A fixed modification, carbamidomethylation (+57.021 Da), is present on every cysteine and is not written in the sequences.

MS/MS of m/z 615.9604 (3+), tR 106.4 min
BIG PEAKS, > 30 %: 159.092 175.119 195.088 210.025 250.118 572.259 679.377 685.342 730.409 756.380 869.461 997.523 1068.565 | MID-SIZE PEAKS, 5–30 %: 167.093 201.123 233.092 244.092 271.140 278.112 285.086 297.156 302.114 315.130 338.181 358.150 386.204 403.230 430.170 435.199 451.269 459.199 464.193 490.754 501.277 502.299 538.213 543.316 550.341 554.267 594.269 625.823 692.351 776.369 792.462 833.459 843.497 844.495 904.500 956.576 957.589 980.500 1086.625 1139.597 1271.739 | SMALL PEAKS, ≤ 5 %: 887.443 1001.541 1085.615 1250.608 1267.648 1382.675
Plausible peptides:
  NYWDQAAQIALHMER [0.99]
Mods: none
Molecular formula: C81H120N24O24S
Calculated monoisotopic mass: 1844.8628 Da
Mass error: -1.9 ppm
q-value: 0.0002
Observed mass: 1844.859 Da
Termini: one end was not made by the enzyme
Peak labels: a2 250.12, y6 756.38, y1 175.12, y7 869.46, imm. W 159.09, y9 1068.57, y8 997.52, y4 572.26, y5 685.34, y10 1139.60, internal DQ 244.09, internal DQA 315.13, y3 435.20, b2 278.11, internal QAA 271.14, b3 464.19, internal WD 302.11, internal WDQ 430.17, y8-NH3²⁺ 490.75, y11-NH3²⁺ 625.82, y13-NH3²⁺ 776.37, y8-NH3 980.50, y12 1382.68, y11 1267.65

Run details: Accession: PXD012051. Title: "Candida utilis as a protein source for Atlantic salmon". Source species: Salmo salar. Sample conditions: material: blood plasma. Peptides were produced with trypsin as the protease. Instrument | Q Exactive.